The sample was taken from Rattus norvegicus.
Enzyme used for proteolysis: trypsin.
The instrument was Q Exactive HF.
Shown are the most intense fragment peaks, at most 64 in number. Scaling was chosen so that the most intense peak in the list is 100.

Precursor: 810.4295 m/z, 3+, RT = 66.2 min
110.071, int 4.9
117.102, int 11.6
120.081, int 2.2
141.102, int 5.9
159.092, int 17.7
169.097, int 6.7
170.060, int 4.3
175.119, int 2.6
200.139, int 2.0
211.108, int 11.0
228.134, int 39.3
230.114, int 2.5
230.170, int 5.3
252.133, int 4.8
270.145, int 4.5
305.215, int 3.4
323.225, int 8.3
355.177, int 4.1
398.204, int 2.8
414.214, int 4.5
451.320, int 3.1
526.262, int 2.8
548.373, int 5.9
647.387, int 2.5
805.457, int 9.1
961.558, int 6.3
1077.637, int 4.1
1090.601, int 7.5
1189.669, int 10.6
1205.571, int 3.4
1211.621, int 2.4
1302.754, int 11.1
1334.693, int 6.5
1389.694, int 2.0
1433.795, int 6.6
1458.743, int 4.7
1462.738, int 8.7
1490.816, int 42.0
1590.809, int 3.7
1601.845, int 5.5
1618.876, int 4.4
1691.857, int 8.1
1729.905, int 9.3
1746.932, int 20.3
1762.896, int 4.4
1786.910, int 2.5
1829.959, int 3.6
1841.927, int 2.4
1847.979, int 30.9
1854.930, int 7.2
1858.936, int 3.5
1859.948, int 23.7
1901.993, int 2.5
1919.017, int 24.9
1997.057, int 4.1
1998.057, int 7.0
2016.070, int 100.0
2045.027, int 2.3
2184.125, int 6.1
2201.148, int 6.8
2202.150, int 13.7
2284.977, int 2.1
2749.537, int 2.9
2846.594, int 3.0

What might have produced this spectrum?
- VQWPATQQGMLVERPC[Carbamidomethyl]PK[TMTpro], 99%

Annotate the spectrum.
int. PA-28 (141.102); W immonium (159.092); int. PA (169.097); a2 (200.139); b2-17 (211.108); b2 (228.134); int. TQ (230.114); int. PAT-18 (252.133); int. PAT (270.145); whole tag (305.215); int. WPA (355.177); int. PATQ (398.204); b3 (414.214); y1 (451.320); int. PATQQ (526.262); y2 (548.373); y4 (805.457); y5 (961.558); y6 (1090.601); y7 (1189.669); y8 (1302.754); y9 (1433.795); y10 (1490.816); y11-17 (1601.845); y11 (1618.876); y12-17 (1729.905); y12 (1746.932); y13-18 (1829.959); y13 (1847.979); y14-17 (1901.993); y14 (1919.017); y15-18 (1998.057); y15 (2016.070); y16-18 (2184.125); y16 (2202.150)

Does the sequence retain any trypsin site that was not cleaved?
No.

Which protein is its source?
Adhesion G protein-coupled receptor L1 (Adgrl1, O88917), residues 488 to 505.

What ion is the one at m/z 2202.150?
At m/z 2202.150 the ion is y16, which denotes the last 16 residues (WPATQQGMLVERPCPK), charge 1+.